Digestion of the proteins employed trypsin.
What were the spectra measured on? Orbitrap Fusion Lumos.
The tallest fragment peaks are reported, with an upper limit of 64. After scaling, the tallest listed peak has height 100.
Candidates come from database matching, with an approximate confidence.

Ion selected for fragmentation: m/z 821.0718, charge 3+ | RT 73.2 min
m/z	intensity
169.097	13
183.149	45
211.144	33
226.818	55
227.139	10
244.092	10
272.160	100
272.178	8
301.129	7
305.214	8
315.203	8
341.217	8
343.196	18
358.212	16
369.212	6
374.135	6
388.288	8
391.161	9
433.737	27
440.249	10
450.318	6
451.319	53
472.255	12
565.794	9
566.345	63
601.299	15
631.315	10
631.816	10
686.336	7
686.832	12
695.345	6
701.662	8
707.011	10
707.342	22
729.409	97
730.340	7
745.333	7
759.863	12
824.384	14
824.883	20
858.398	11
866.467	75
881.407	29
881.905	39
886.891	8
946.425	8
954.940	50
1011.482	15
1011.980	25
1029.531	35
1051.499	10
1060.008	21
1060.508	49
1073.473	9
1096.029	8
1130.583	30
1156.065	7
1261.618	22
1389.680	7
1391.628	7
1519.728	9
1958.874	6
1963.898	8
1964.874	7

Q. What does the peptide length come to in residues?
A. Peptide length = 18 residues.

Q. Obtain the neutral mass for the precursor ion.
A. First m/z − 1.00728, then × 3: 2460.194 Da.

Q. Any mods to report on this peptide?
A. Yes. On the peptide: a TMTpro tag on K18.

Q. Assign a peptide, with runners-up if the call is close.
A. TGIAPLFNEEQMTYHYDK[+304.2071]
Confidence in the match: very high, 99%
Other candidates: none

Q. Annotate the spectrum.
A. 169.097: internal-AP; 183.149: internal-PL-CO; 211.144: internal-PL; 244.092: internal-NE; 272.160: b3; 301.129: internal-YH; 305.214: whole tag; 315.203: a4; 343.196: b4; 358.212: internal-PLF; 391.161: internal-FNE; 433.737: y4 2+; 440.249: b5; 451.319: y1; 472.255: internal-PLFN; 565.794: y6 2+; 566.345: y2; 601.299: internal-PLFNE; 631.315: y7 2+; 631.816: y7 2+ 13C; 686.336: y8-H2O 2+; 686.832: y8-NH3 2+; 695.345: y8 2+; 729.409: y3; 730.340: internal-PLFNEE; 759.863: y9 2+; 824.384: y10 2+; 824.883: y10 2+ 13C; 866.467: y4; 881.407: y11 2+; 881.905: y11 2+ 13C; 946.425: y12-NH3 2+; 954.940: y12 2+; 1011.482: y13 2+; 1011.980: y13 2+ 13C; 1029.531: y5; 1051.499: y14-NH3 2+; 1060.008: y14 2+; 1060.508: y14 2+ 13C; 1130.583: y6; 1261.618: y7; 1389.680: y8

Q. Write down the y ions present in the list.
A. y1, y2, y3, y4, y5, y6, y7, y8, y9, y10, y11, y12, y13 and y14.